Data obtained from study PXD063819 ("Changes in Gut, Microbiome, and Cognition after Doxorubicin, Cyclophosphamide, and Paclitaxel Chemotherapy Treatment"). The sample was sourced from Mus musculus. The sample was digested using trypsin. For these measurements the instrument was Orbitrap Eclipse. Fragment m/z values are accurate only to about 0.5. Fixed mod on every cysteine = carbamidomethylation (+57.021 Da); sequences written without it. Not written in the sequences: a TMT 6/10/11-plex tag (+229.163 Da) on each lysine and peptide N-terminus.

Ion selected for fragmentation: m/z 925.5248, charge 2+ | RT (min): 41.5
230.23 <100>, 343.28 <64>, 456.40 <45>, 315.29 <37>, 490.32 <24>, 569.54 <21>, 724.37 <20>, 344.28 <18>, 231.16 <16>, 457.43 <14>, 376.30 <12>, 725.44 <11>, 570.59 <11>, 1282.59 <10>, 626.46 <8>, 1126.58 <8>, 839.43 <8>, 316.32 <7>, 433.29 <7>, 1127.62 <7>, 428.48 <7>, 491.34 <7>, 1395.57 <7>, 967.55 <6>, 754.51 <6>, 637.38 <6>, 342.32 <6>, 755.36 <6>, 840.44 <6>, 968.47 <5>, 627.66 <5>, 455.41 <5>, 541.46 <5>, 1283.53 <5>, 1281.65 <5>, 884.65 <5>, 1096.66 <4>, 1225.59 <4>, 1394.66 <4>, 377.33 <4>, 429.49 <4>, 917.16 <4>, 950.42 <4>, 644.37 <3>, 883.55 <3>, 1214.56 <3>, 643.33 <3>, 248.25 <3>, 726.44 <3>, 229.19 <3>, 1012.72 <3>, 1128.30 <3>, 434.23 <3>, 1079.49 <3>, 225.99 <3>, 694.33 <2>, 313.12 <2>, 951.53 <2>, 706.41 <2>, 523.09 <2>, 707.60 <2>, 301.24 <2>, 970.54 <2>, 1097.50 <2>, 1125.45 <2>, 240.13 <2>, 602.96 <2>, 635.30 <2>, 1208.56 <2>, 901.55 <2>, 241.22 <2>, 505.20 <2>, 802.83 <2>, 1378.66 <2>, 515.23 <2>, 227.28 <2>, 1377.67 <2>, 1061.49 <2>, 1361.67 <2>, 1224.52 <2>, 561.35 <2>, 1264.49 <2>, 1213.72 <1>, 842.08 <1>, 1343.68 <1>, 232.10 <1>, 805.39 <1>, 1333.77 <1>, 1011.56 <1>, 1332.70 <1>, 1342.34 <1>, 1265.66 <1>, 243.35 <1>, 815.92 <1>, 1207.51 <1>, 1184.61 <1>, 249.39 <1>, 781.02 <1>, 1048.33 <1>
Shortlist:
1) IILGQEQDSFGGK [firm]
Modifications: only the fixed ones | Calculated monoisotopic mass: 1849.0351 Da | Precursor error: -0.0 ppm | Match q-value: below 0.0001 | Protein: Pentraxin family member (Mptx2, D3YYJ7) | Protein's organism: Mus musculus | Residues the ladder does not order: none
Fragment annotation: 315.29 is a1, 343.28 is b1, 376.30 is y1, 377.33 is y1 isotope, 428.48 is a2, 433.29 is y2, 434.23 is y2 isotope, 456.40 is b2, 457.43 is b2 isotope, 490.32 is y3, 491.34 is y3 isotope, 541.46 is a3, 569.54 is b3, 626.46 is b4, 637.38 is y4, 706.41 is y5-H2O, 724.37 is y5, 725.44 is y5 isotope, 754.51 is b5, 839.43 is y6, 883.55 is b6, 950.42 is y7-NH3, 951.53 is y7-NH3 isotope, 967.55 is y7, 1079.49 is y8-NH3, 1096.66 is y8, 1097.50 is y8 isotope, 1126.58 is b8, 1127.62 is b8 isotope, 1213.72 is b9, 1281.65 is y10, 1394.66 is y11